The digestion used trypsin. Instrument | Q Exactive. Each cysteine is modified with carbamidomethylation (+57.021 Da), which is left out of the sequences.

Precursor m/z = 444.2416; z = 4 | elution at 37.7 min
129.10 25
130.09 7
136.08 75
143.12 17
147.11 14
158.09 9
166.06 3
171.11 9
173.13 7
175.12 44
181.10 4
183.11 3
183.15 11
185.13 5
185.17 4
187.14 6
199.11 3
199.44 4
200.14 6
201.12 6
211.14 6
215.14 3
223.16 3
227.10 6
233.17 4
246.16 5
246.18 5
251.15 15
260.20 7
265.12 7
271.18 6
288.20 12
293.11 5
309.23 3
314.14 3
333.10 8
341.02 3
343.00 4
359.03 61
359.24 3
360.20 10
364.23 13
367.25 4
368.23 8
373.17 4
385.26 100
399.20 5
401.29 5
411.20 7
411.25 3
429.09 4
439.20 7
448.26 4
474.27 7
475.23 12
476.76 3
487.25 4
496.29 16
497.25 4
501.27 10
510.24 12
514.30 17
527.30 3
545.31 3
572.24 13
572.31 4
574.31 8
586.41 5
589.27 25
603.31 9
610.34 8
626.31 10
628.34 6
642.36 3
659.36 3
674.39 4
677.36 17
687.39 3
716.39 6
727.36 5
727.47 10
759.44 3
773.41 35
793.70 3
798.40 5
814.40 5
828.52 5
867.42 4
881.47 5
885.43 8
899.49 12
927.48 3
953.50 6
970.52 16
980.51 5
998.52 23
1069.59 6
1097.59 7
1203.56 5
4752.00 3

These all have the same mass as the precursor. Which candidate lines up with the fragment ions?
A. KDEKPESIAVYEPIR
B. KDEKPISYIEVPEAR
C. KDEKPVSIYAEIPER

A (KDEKPESIAVYEPIR).

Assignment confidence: near certain
Explained peaks: 385.26 [y3], 136.08 [imm. Y], 175.12 [y1], 998.52 [b9], 677.36 [y5], 514.30 [y4], 496.29 [y4-H2O], 970.52 [a9], 899.49 [a8], 288.20 [y2], 501.27 [b4], 158.09 [y1-NH3], 368.23 [y3-NH3], 1097.59 [b10], 227.10 [b2-NH3], 271.18 [y2-NH3], 628.34 [y11-H2O 2+], 1069.59 [a10], 980.51 [b9-H2O], 814.40 [b7], 727.36 [b6], 367.25 [y3-H2O], 373.17 [b3], 314.14 [internal PES], 927.48 [b8]
Probably mixed in: IGLEEAVR (2+, m/z 443.75): 171.11 [b2], 474.27 [y4], 603.31 [y5], 716.39 [y6], 773.41 [y7]